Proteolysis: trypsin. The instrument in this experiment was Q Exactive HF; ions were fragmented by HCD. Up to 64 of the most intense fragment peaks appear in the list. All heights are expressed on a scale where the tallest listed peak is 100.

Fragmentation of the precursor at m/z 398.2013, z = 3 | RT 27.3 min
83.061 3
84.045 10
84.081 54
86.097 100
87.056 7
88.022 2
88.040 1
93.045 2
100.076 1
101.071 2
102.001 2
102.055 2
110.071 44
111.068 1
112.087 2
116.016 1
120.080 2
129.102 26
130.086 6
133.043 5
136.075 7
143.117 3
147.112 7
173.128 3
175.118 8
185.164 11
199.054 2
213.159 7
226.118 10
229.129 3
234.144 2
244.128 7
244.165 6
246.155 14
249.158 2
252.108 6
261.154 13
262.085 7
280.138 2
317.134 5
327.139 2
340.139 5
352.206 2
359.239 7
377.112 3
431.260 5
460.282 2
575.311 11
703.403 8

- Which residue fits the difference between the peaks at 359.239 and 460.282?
  The difference is 101.043, which corresponds to threonine (T), residue mass 101.048.

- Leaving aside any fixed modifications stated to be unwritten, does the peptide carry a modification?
  Yes, the following: carbamidomethylation on C1.

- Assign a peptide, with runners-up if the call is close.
  C[Carbamidomethyl]ESLKDTIAR
ID confidence: secure

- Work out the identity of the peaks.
  y1 at 175.12; y2 at 246.16; y3 at 359.24; y4 at 460.28; y5 at 575.31; y6 at 703.40; y6^2+ at 352.21; b3 at 377.11; y2-NH3 at 229.13; a1 at 133.04; a2 at 262.09; imm E-H2O at 84.05; imm K-NH3 at 84.08; imm L/I at 86.10; imm D at 88.04; imm E at 102.06; imm R-NH3 at 112.09

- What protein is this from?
  Phosphoglycerate mutase 2 (PGAM2, P15259), residues 153 to 162; it is shared, with other genes numbering 1.